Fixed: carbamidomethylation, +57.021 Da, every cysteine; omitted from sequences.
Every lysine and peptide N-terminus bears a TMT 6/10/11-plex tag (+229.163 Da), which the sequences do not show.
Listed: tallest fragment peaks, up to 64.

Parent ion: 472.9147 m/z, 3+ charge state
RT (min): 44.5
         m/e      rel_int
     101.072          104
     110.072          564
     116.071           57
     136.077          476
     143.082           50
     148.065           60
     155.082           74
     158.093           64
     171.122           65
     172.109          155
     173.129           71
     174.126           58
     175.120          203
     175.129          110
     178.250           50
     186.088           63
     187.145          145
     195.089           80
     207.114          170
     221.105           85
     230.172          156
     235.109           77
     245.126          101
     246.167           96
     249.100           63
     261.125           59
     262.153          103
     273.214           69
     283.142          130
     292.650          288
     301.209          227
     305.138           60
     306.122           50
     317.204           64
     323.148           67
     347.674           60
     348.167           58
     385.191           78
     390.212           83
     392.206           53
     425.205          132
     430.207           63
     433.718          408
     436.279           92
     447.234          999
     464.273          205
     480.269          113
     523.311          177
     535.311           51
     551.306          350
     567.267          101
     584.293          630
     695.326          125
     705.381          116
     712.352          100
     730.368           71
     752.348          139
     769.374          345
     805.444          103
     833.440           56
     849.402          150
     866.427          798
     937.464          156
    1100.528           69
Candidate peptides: no peptide assigned

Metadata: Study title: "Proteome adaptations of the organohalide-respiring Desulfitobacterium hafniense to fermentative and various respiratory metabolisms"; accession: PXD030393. Origin (species): Desulfitobacterium hafniense DCB-2. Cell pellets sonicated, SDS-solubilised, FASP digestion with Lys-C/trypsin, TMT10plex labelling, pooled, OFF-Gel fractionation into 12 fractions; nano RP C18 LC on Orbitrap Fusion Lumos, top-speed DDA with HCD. Sample conditions: strain: DCB-2; material: cells; extract: OFF-Gel peptide fraction; fraction: 11. Protein cleavage by trypsin. For these measurements the instrument was Orbitrap Fusion Lumos and fragmentation was done by HCD.